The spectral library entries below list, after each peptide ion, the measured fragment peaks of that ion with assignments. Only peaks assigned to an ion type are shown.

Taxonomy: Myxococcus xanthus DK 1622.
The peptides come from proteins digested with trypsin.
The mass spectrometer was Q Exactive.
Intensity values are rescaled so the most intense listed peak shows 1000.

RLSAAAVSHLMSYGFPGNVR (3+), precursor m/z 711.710
m/z 175.119 intensidad 286 <y1>
m/z 201.123 intensidad 134 <int LS>
m/z 438.246 intensidad 497 <b9-18(2+)>
m/z 447.251 intensidad 1000 <b9(2+)>
m/z 503.793 intensidad 581 <b10(2+)>
m/z 542.303 intensidad 293 <y5>
m/z 569.316 intensidad 138 <b11(2+)>
m/z 570.330 intensidad 161 <b6>
m/z 603.824 intensidad 208 <b12-18(2+)>
m/z 612.831 intensidad 152 <b12(2+)>
m/z 669.407 intensidad 210 <b7>
m/z 738.429 intensidad 198 <b8-18>
m/z 746.395 intensidad 361 <y7>
m/z 756.437 intensidad 705 <b8>
m/z 893.496 intensidad 175 <b9>
m/z 909.456 intensidad 273 <y8>
m/z 996.488 intensidad 610 <y9>
m/z 1127.531 intensidad 743 <y10>
m/z 1240.613 intensidad 251 <y11>
Reliability: 90%

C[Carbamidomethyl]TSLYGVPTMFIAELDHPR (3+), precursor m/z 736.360
m/z 171.113 intensidad 213 <int PT-28>
m/z 173.129 intensidad 188 <int SL-28>
m/z 175.119 intensidad 331 <y1>
m/z 181.097 intensidad 309 <int PT-18>
m/z 199.108 intensidad 301 <int PT>
m/z 201.124 intensidad 214 <int SL>
m/z 234.090 intensidad 446 <a2>
m/z 244.074 intensidad 192 <b2-18>
m/z 262.086 intensidad 534 <b2>
m/z 272.172 intensidad 555 <y2>
m/z 330.147 intensidad 190 <int PTM>
m/z 331.106 intensidad 697 <b3-18>
m/z 349.117 intensidad 319 <b3>
m/z 409.231 intensidad 822 <y3>
m/z 421.207 intensidad 175 <int SLYG>
m/z 444.191 intensidad 239 <b4-18>
m/z 477.214 intensidad 247 <int PTMF>
m/z 524.258 intensidad 237 <y4>
m/z 637.341 intensidad 333 <y5>
m/z 713.862 intensidad 656 <y12(2+)>
m/z 766.382 intensidad 378 <y6>
m/z 837.421 intensidad 1000 <y7>
m/z 950.506 intensidad 559 <y8>
m/z 1097.573 intensidad 576 <y9>
m/z 1228.614 intensidad 205 <y10>
m/z 1426.715 intensidad 859 <y12>
Reliability: 99%

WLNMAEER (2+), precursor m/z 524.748
m/z 84.045 intensidad 98 <E-18 immonium>
m/z 86.097 intensidad 1000 <L/I immonium>
m/z 87.056 intensidad 85 <N immonium>
m/z 102.055 intensidad 102 <E immonium>
m/z 159.092 intensidad 518 <W immonium>
m/z 175.119 intensidad 233 <y1>
m/z 272.176 intensidad 477 <a2>
m/z 300.171 intensidad 76 <b2>
m/z 304.162 intensidad 129 <y2>
m/z 504.240 intensidad 106 <y4>
m/z 635.285 intensidad 99 <y5>
m/z 749.325 intensidad 502 <y6>
m/z 862.412 intensidad 176 <y7>
Reliability: 99%

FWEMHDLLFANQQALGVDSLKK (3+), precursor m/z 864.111
m/z 243.109 intensidad 223 <int NQ>
m/z 275.208 intensidad 247 <y2>
m/z 306.160 intensidad 325 <a2>
m/z 314.146 intensidad 101 <int ANQ>
m/z 334.154 intensidad 328 <b2>
m/z 371.166 intensidad 89 <int NQQ>
m/z 442.205 intensidad 95 <int ANQQ>
m/z 463.197 intensidad 192 <b3>
m/z 475.324 intensidad 302 <y4>
m/z 585.334 intensidad 141 <y11-17(2+)>
m/z 590.352 intensidad 228 <y5>
m/z 610.291 intensidad 104 <b9(2+)>
m/z 689.422 intensidad 122 <y6>
m/z 746.440 intensidad 1000 <y7>
m/z 766.853 intensidad 119 <b12(2+)>
m/z 846.320 intensidad 240 <b6>
m/z 859.527 intensidad 790 <y8>
m/z 930.563 intensidad 930 <y9>
m/z 959.407 intensidad 469 <b7>
m/z 1041.596 intensidad 264 <y10-17>
m/z 1044.500 intensidad 114 <a8>
m/z 1058.624 intensidad 280 <y10>
m/z 1072.492 intensidad 853 <b8>
m/z 1169.654 intensidad 156 <y11-17>
m/z 1186.683 intensidad 94 <y11>
m/z 1219.561 intensidad 451 <b9>
m/z 1290.598 intensidad 332 <b10>
m/z 1300.729 intensidad 141 <y12>
m/z 1371.761 intensidad 112 <y13>
m/z 1404.645 intensidad 175 <b11>
m/z 1532.706 intensidad 91 <b12>
Reliability: 99%

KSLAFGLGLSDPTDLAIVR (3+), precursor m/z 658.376
m/z 143.118 intensidad 136 <int GL-28>
m/z 171.113 intensidad 258 <int GL>
m/z 175.119 intensidad 248 <y1>
m/z 199.108 intensidad 108 <b2-17>
m/z 201.124 intensidad 91 <int SL>
m/z 203.066 intensidad 64 <int SD>
m/z 228.135 intensidad 49 <int GLG>
m/z 257.161 intensidad 50 <y2-17>
m/z 274.188 intensidad 96 <y2>
m/z 296.125 intensidad 85 <int DPT-18>
m/z 314.134 intensidad 199 <int DPT>
m/z 387.272 intensidad 160 <y3>
m/z 400.259 intensidad 87 <b4>
m/z 433.757 intensidad 45 <y8-18(2+)>
m/z 442.764 intensidad 526 <y8(2+)>
m/z 458.309 intensidad 408 <y4>
m/z 498.256 intensidad 51 <int PTDLA>
m/z 547.323 intensidad 138 <b5>
m/z 571.393 intensidad 448 <y5>
m/z 604.345 intensidad 157 <b6>
m/z 686.419 intensidad 439 <y6>
m/z 717.432 intensidad 186 <b7>
m/z 756.445 intensidad 70 <b8-18>
m/z 774.451 intensidad 535 <b8>
m/z 787.466 intensidad 435 <y7>
m/z 866.507 intensidad 161 <y8-18>
m/z 884.519 intensidad 1000 <y8>
m/z 887.534 intensidad 182 <b9>
m/z 999.549 intensidad 154 <y9>
m/z 1086.579 intensidad 216 <y10>
m/z 1089.594 intensidad 291 <b11>
Reliability: 99%